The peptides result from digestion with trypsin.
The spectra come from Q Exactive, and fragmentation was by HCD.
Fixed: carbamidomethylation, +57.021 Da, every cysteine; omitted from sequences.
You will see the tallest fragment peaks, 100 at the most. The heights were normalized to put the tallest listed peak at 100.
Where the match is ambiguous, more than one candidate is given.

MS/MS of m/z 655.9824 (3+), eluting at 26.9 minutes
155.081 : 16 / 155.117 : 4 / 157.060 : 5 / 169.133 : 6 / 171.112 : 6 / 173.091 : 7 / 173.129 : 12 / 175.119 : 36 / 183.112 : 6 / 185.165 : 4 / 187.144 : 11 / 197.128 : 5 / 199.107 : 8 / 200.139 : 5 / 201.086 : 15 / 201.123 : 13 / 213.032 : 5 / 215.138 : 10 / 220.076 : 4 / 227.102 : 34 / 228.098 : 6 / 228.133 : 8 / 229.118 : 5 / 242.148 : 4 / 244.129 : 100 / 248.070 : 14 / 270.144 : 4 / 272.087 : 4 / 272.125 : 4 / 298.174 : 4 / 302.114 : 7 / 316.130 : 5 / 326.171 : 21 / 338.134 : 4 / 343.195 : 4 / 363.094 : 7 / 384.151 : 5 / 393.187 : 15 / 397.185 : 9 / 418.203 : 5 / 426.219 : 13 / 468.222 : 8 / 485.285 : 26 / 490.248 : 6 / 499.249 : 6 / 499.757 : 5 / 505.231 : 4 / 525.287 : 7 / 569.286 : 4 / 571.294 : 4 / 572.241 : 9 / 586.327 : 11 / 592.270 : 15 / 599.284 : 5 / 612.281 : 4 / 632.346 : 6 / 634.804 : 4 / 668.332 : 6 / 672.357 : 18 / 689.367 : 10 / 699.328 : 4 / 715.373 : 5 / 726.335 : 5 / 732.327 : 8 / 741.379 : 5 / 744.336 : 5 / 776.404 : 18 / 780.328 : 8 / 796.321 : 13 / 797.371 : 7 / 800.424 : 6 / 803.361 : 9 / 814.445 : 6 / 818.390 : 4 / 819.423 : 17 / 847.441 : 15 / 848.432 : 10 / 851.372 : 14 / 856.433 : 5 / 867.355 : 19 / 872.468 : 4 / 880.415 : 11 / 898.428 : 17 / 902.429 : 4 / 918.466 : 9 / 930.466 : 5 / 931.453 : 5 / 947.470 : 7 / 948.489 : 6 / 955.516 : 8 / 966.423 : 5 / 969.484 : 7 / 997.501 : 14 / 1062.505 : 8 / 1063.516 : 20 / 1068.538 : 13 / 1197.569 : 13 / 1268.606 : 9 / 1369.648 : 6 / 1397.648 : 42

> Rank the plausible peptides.
* LDRPADETVAEAEPEVPGA [99%]

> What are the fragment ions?
* 244.129 = y3
* 343.195 = y4
* 569.286 = y6
* 229.118 = b2
* 668.332 = b6
* 797.371 = b7
* 898.428 = b8
* 997.501 = b9
* 499.249 = b9(2+)
* 1068.538 = b10
* 1197.569 = b11
* 599.284 = b11(2+)
* 1268.606 = b12
* 634.804 = b12(2+)
* 1397.648 = b13
* 699.328 = b13(2+)
* 880.415 = b8-H2O
* 490.248 = b9-H2O(2+)
* 803.361 = b15-H2O(2+)
* 201.123 = a2
* 1369.648 = a13
* 272.125 = int. AEA
* 326.171 = int. PEV

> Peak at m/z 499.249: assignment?
The identity of the m/z 499.249 peak is b9(2+): the first 9 residues (LDRPADETV), charge 2+.

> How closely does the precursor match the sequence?
Expected m/z 655.9848; deviation -3.7 ppm.

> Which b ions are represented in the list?
b2, b6, b7, b8, b9, b10, b11, b12 and b13.